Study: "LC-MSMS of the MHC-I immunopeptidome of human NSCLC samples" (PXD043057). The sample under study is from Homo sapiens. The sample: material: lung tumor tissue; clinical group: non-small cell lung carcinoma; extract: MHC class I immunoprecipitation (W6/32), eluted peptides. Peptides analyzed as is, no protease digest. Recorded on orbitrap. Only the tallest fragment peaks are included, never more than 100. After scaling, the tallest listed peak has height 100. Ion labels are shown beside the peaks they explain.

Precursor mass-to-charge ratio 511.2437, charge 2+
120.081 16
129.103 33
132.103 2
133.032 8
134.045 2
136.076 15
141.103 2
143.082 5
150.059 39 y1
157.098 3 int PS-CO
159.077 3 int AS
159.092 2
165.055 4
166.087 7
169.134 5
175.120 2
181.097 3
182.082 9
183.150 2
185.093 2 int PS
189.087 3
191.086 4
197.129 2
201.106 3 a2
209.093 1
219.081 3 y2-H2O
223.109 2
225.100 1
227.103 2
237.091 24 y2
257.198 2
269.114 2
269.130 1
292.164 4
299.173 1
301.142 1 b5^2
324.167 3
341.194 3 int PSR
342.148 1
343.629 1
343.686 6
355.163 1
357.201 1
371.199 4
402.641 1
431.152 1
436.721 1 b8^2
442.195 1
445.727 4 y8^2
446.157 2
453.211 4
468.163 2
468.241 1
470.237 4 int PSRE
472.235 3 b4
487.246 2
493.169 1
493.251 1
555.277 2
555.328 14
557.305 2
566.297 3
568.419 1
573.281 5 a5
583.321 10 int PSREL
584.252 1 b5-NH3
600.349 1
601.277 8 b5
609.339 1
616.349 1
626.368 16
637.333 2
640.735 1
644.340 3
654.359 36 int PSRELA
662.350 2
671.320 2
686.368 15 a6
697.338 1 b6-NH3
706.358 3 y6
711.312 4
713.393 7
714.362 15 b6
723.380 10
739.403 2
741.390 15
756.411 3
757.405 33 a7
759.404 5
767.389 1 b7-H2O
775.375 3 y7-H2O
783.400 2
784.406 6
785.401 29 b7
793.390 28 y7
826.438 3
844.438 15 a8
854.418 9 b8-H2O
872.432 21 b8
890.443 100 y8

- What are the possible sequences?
  * MPSRELASM | firm, 99%

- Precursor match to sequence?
  Theoretical m/z = 511.2439, thus error = -0.4 ppm.